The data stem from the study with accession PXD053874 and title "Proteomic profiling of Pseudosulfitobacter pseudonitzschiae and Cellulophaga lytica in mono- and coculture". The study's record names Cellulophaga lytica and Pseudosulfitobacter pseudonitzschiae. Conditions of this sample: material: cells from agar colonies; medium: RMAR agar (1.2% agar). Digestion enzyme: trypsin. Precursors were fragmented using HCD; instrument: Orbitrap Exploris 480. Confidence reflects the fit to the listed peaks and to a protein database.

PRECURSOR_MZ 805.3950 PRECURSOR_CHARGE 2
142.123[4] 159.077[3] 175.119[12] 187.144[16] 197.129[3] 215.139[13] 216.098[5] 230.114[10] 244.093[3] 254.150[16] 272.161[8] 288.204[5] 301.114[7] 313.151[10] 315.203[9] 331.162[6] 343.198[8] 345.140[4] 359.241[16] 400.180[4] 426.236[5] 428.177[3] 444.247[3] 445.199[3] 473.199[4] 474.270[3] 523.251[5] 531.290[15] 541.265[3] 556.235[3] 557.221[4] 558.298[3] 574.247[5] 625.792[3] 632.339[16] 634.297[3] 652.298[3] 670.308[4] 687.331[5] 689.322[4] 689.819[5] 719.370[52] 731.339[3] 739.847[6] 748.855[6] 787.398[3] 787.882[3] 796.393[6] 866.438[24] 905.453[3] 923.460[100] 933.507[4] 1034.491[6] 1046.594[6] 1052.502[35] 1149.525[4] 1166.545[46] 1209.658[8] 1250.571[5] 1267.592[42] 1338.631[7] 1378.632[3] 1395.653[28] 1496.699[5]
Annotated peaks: 923.460 y(9); 719.370 y(7); 1166.545 y(11); 1267.592 y(12); 1052.502 y(10); 1395.653 y(14); 866.438 y(8); 632.339 y(6); 254.150 b(3)-H2O; 187.144 a(2); 359.241 y(3); 531.290 y(5); 215.139 b(2); 175.119 y(1); 230.114 int TGA; 315.203 a(4); 272.161 b(3); 343.198 b(4); 301.114 int NEG; 1338.631 y(13); 796.393 precursor-H2O^2+; 748.855 y(15)^2+; 331.162 int TGAT; 1034.491 y(10)-H2O; 739.847 y(15)-H2O^2+; 426.236 b(5)-H2O; 288.204 y(2); 687.331 b(7); 1496.699 y(15); 689.819 y(14)-NH3^2+; 216.098 int TN; 1250.571 y(12)-NH3; 689.322 y(14)-H2O^2+; 1149.525 y(11)-NH3; 670.308 b(7)-NH3; 345.140 int TNE; 1378.632 y(14)-NH3; 541.265 b(6)-NH3; 159.077 int TG; 474.270 y(4); 244.093 int NE; 634.297 y(12)^2+; 444.247 b(5); 197.129 b(2)-H2O; 625.792 y(12)-NH3^2+; 905.453 y(9)-H2O
ID: ITGATNEGFSTGDAIR
Match confidence: very high
Next best: -
PTMs: none
Molecular formula: C67H108N20O26
Precursor error: +0.7 ppm
Explained intensity: 88%
Protein match: Transporter, hydrophobe/amphiphile efflux-1 (HAE1) family (Celly_2348, F0RGW3)
Residues: 826-841
Taxon: Cellulophaga lytica
Neutral mass: 1608.775 Da